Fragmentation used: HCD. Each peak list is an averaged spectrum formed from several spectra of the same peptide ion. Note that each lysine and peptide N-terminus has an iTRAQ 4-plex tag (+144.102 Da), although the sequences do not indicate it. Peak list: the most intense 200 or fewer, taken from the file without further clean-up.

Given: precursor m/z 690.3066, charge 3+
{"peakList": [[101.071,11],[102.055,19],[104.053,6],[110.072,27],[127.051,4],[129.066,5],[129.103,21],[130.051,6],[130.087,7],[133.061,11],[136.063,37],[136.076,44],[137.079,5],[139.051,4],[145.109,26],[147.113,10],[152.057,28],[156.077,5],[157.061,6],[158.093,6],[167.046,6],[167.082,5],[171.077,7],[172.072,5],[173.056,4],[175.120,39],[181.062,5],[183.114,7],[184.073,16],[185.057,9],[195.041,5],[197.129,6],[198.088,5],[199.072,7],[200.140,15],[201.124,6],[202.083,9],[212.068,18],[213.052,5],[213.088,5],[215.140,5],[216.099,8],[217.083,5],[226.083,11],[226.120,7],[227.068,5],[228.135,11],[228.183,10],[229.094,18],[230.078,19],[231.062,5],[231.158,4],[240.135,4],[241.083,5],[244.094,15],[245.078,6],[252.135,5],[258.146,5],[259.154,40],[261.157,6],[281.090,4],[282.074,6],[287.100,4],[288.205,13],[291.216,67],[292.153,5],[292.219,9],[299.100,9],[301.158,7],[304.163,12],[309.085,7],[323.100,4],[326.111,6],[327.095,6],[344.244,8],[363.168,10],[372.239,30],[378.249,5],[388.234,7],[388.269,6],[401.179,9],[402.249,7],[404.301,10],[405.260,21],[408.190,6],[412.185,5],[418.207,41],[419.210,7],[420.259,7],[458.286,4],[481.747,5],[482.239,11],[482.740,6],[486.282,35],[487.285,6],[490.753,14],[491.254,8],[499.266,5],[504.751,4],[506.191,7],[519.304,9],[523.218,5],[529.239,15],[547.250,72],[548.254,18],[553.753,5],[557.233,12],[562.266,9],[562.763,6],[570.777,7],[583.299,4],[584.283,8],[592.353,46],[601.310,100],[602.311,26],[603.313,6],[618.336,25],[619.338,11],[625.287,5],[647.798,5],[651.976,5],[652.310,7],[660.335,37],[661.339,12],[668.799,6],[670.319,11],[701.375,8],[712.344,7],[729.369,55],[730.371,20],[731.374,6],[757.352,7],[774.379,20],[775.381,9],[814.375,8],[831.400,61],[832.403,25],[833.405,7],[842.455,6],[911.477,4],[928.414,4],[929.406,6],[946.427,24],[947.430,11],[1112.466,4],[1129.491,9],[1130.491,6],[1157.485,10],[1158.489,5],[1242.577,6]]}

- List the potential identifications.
  1) NINDQIS[+79.9663]NDGNIENER, 0.99

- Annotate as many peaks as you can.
  y1 175.120
y2 304.163
y3 418.207
y4 547.250
y5 660.335
y6 774.379
y7 831.400
y8 946.427
b1 259.154
b2 372.239
b3 486.282
b4 601.310
b5 729.369
b6 842.455
y1-NH3 158.093
y3-NH3 401.179
y4-H2O 529.239
y6-NH3 757.352
y7-NH3 814.375
y8-H2O 928.414
y8-NH3 929.406
y10-H3PO4 1129.491
y11-H3PO4 1242.577
b4-H2O 583.299
b4-NH3 584.283
b5-NH3 712.344
b7-H3PO4 911.477
a1 231.158
a2 344.244
a3 458.286
a5 701.375
internal-GN 172.072
internal-DG 173.056
internal-IN-CO 200.140
internal-ND-CO 202.083
internal-DQ-CO 216.099
internal-IN 228.135
internal-ND 230.078
internal-DQ 244.094
internal-IS[+79.9663] 281.090
internal-NDG 287.100
Q immonium 101.071
E immonium 102.055
cleaved tag 145.109
y3 13C 419.210
b3 13C 487.285
y4 13C 548.254
b4 13C 602.311
b4 13C2 603.313
y5 13C 661.339
b5 13C 730.371
b5 13C2 731.374
y6 13C 775.381
y7 13C 832.403
y7 13C2 833.405
y8 13C 947.430
y10-H3PO4 13C 1130.491

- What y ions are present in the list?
  y1, y2, y3, y4, y5, y6, y7 and y8.

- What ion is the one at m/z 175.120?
  Ion: y1. m/z: 175.120. Corresponds to the last residue (R), charge 1+.

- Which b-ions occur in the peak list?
  b1, b2, b3, b4, b5 and b6.